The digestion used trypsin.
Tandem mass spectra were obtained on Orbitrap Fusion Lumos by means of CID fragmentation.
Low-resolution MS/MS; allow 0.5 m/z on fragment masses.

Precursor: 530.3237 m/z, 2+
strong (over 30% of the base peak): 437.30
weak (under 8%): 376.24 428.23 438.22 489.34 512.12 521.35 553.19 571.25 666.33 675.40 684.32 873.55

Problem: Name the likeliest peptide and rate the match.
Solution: SVPTWLK[TMT6plex]
Match confidence: 0.99

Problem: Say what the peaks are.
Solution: 376.24 (y1) | 489.34 (y2) | 675.40 (y3) | 873.55 (y5) | 437.30 (y5++) | 571.25 (b5) | 684.32 (b6) | 428.23 (y5-H2O++) | 553.19 (b5-H2O) | 666.33 (b6-H2O) | 521.35 (prec-H2O++)

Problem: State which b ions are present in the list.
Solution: b5 and b6.